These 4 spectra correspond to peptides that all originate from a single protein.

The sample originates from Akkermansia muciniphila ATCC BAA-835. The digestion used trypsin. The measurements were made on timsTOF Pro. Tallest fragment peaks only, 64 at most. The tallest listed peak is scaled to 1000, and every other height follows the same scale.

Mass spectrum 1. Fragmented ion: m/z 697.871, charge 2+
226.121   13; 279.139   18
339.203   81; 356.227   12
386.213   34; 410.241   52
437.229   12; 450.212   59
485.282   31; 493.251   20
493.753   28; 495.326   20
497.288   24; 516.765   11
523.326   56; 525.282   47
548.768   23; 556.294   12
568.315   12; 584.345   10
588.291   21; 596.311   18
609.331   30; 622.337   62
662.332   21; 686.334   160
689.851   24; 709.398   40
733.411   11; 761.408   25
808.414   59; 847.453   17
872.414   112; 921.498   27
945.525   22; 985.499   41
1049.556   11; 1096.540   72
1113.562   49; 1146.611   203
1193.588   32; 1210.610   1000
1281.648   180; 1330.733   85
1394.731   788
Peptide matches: {"IAPQLWHVGM(+15.99)AR": "almost certain, 99%"}
Peak assignments: 339.203: int. PQL, 386.213: y4-CH4SO, 410.241: b4, 437.229: int. LWH, 450.212: y4, 485.282: y5-CH4SO, 493.251: y8++, 495.326: a5, 523.326: b5, 525.282: int. PQLW, 548.768: y9-NH3++, 622.337: y6-CH4SO, 686.334: y6, 709.398: b6, 761.408: int. PQLWHV, 808.414: y7-CH4SO, 872.414: y7, 921.498: y8-CH4SO, 945.525: b8, 985.499: y8, 1049.556: y9-CH4SO, 1096.540: y9-NH3, 1113.562: y9, 1146.611: y10-CH4SO, 1193.588: y10-NH3, 1210.610: y10, 1281.648: y11, 1394.731: prec

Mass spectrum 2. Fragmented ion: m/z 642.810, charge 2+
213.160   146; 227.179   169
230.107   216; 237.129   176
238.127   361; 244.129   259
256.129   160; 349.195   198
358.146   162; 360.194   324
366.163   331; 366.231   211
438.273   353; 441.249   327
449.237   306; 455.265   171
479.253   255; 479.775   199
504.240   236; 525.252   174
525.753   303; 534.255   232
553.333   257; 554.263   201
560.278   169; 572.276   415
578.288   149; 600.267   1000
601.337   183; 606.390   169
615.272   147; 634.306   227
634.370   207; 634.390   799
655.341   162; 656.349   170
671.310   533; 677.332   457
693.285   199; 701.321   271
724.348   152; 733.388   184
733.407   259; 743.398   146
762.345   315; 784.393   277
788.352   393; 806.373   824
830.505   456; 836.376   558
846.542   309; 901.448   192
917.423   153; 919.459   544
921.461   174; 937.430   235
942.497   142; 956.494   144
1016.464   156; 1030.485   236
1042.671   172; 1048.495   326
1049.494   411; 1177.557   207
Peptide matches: {"LAYTPMELEAF": "almost certain, 99%"}
Peak assignments: 366.163: y3, 449.237: b4, 479.253: y4, 600.267: int. PMELE, 634.306: prec-NH3++, 677.332: b6, 788.352: b7-H2O, 806.373: b7, 836.376: y7, 901.448: b8-H2O, 919.459: b8, 937.430: y8, 1030.485: b9-H2O, 1048.495: b9, 1049.494: b9 isotope

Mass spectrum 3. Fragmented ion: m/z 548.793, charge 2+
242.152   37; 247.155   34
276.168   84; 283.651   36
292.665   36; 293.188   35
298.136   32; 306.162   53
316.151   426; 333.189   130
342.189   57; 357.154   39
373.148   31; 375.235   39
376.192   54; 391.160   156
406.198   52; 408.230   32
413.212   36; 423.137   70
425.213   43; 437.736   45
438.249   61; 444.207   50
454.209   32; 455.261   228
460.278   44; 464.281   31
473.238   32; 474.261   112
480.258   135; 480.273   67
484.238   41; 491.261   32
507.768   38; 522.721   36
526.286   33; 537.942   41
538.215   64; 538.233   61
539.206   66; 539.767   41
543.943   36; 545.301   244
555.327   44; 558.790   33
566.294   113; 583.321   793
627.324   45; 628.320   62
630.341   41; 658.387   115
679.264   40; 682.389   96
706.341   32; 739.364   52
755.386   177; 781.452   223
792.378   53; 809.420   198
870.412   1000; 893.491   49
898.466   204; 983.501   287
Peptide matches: {"LIDQFFWK": "almost certain, 99%"}
Peak assignments: 333.189: y2, 391.160: int. DQF, 480.258: y3, 627.324: y4, 755.386: y5, 870.412: y6, 983.501: y7

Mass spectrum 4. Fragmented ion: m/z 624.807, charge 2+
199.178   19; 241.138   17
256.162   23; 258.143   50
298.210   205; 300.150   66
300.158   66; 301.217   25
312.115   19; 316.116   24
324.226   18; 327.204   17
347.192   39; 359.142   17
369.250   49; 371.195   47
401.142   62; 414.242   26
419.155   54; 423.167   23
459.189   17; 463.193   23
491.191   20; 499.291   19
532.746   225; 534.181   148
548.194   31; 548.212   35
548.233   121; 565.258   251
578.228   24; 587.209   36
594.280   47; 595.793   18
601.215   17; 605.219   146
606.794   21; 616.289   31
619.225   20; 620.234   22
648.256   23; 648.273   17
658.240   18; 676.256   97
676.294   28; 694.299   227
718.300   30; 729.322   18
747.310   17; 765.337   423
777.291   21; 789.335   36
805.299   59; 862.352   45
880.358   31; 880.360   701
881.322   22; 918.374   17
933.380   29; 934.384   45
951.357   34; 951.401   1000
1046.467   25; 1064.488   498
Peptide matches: {"ALLADAEW(+31.99)AEK": "highly likely, 90%"}
Peak assignments: 258.143: y2-H2O, 298.210: b3, 347.192: y3, 369.250: b4, 401.142: int. AEW(+31.99)-H2O, 419.155: int. AEW(+31.99), 532.746: y9++, 534.181: int. DAEW(+31.99), 548.194: int. EW(+31.99)AE, 548.233: y4-NH3, 565.258: y4, 616.289: prec-NH3++, 676.294: y5-H2O, 694.299: y5, 765.337: y6, 862.352: y7-H2O, 880.360: y7, 933.380: y8-H2O, 934.384: y8-NH3, 951.401: y8, 1046.467: y9-H2O, 1064.488: y9

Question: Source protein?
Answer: NADH:flavin oxidoreductase/NADH oxidase (Amuc_1951, B2UNP8).

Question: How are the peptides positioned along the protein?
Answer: IAPQLWHVGMAR (97-108), LIDQFFWK (176-183), LAYTPMELEAF (236-246), ALLADAEWAEK (336-346).

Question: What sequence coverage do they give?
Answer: The covered part amounts to 42 of 367 residues (11%).